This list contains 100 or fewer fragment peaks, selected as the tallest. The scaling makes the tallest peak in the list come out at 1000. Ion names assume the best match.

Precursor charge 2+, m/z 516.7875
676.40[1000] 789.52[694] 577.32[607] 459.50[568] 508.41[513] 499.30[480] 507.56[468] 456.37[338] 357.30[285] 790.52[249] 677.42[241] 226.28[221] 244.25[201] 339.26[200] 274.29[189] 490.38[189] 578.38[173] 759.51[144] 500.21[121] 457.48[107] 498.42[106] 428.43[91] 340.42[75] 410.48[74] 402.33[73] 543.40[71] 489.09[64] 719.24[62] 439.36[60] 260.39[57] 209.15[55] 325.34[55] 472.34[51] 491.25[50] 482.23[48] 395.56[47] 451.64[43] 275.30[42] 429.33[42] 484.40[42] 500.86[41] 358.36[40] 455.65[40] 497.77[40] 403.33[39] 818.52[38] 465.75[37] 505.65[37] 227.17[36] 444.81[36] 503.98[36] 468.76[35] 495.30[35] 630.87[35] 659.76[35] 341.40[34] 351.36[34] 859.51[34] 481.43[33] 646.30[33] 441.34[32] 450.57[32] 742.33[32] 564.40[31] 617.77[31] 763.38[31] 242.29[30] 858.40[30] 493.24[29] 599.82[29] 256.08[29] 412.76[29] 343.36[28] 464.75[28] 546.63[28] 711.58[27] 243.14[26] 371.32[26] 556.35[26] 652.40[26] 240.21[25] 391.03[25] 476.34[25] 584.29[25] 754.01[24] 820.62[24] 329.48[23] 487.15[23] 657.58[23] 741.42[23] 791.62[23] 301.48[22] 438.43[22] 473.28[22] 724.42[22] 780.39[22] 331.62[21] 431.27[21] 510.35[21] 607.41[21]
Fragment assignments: y2 274.29; y3 403.33; y4 490.38; y5 577.32; y6 676.40; y7 789.52; y8++ 459.50; b2 244.25; b3 357.30; b4 456.37; b5 543.40; b7 759.51; y4-H2O 472.34; b2-H2O 226.28; b3-H2O 339.26; b4-NH3 439.36; b7-H2O 741.42; parent-H2O++ 507.56; b3 isotope 358.36; b4 isotope 457.48; y4 isotope 491.25; y5 isotope 578.38; y6 isotope 677.42; y7 isotope 790.52
Putative peptide: DKLVSSEVR
How sure: near certain, 99%
Modifications: none; Chemical formula: C43H77N13O16; Monoisotopic mass: 1031.5611 Da; Precursor error: -0.7 ppm; Intensity explained: 62%; Bond coverage: 7 of 8; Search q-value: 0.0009; Residues the ladder does not order: V8-R9

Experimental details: Species in the dataset: Bathymodiolus thermophilus and Bathymodiolus azoricus. The sample: material: gill tissue. The proteins were cleaved with trypsin. MS2 resolution: low (0.5 m/z tolerance).